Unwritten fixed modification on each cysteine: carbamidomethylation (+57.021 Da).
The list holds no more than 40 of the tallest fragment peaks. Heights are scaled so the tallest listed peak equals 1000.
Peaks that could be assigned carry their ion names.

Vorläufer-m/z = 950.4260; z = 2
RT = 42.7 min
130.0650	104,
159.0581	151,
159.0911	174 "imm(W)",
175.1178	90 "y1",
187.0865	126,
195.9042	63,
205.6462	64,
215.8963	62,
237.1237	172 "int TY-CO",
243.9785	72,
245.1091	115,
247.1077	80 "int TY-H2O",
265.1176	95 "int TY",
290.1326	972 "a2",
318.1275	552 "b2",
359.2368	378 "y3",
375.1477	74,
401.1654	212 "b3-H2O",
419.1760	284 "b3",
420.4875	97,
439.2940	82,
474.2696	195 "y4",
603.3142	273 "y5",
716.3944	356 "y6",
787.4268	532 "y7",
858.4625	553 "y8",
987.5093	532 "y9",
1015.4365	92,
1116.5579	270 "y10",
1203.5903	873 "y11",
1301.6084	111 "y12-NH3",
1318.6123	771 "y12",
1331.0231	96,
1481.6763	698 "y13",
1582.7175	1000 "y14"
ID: MWTYDSEEAAIEDALR
Estimated probability: 99%
Elemental formula: C82H122N20O30S | Mass error: +0.9 ppm | Matched intensity: 88% | Bonds covered: 13 of 15 | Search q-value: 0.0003 | Stretches of unproven order: M1-W2, A14-L15

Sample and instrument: Protein cleavage by trypsin. Fragmentation: HCD; instrument: Q Exactive HF.